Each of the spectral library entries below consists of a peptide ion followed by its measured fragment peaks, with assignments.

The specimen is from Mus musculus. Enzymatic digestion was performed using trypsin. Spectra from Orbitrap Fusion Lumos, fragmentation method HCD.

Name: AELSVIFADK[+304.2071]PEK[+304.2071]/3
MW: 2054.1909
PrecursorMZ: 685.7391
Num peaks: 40
173.092 21 a2
178.262 10
201.087 62 b2
230.170 18
240.134 8
282.182 18 internal LSV-H2O
300.192 9 internal LSV
305.215 27 cleaved tag
314.171 19 b3
355.070 11
357.068 14
359.029 25
361.026 26
369.177 20
383.193 35 b4-H2O
386.744 9
388.288 34
401.203 11 b4
431.087 15
451.320 34 y1
482.261 20 b5-H2O
548.337 11 internal DK[+304.2071]
555.363 41 y4^2
580.363 10 y2
612.877 24 y5^2
619.375 17 internal ADK[+304.2071]
648.396 31 y6^2
673.414 16
677.416 100 y3
721.930 39 y7^2
722.431 42 y7^2 iso1
766.443 22 internal FADK[+304.2071]
778.472 24 y8^2
778.973 29 y8^2 iso1
843.520 10
879.528 14
955.601 10
1287.733 9
1288.736 12
1401.820 9
Probability: 99%

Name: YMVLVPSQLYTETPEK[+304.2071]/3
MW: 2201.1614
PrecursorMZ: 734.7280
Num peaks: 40
136.076 24 Y immonium
175.119 16
178.260 19
199.108 9 internal TP
213.160 11 internal VL
219.113 19
229.093 17
230.170 8
267.116 35 a2
288.203 23
295.111 50 b2
295.139 14 internal PSQ-H2O
305.214 11 cleaved tag
313.151 27 internal PSQ
339.211 38 y3^2
342.177 10
348.257 8
376.223 9
376.251 31
394.180 42 b3
426.235 19 internal PSQL
451.320 51 y1
507.263 15 b4
561.306 8
562.353 8 y2-H2O
580.362 26 y2
589.299 8 internal PSQLY
647.369 11
672.334 8
677.415 100 y3
706.404 10
713.853 10
716.445 50
725.870 19
778.463 19 y4
1008.554 10 y6
1152.573 7
1171.614 8 y7
1179.560 8
1180.562 10
Probability: 99%

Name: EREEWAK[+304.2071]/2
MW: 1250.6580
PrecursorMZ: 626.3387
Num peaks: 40
175.119 11
178.053 13
178.258 100
178.268 19
210.025 15
225.043 7
226.083 7
230.170 21
239.094 10
269.125 12 b2-NH3
286.114 19
286.152 9 b2
305.214 16 cleaved tag
323.225 19
380.157 7
388.289 9
451.320 33 y1
522.358 43 y2
527.210 8 b4-NH3
544.237 18 b4
548.305 7
561.815 13 y6^2
609.391 11
617.332 39 p-H2O^2
708.434 18 y3
738.429 10
801.352 15 b6
819.363 16
837.475 9 y4
867.474 10
947.458 7
966.522 11 y5
1022.507 8
1073.500 7
1076.518 8
1079.533 26
1091.525 41
1093.539 39
1094.540 53
1096.550 84
Probability: 99%

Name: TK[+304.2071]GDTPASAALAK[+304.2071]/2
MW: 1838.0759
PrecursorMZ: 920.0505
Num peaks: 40
149.109 13
149.119 18
149.127 28
149.136 41
149.146 91
149.156 65
149.166 42
149.174 20
149.184 13
178.053 16
178.261 100
210.026 48
230.171 44
305.214 40 cleaved tag
323.226 13
388.288 26
451.319 82 y1
461.305 24
522.357 60 y2
534.357 30 b2
576.828 13
635.443 26 y3
706.406 95 b4
706.473 18 y4
763.465 13
779.459 17 a5
807.455 42 b5
864.549 20 y6
975.544 17 b7
1032.644 60 y8
1044.559 19 b8-H2O
1133.693 27 y9
1204.643 20 b10
1305.734 27 y11
1317.729 33 b11
1388.765 25 b12
1678.942 40
1681.953 18
1682.956 26
1683.969 41
Probability: 99%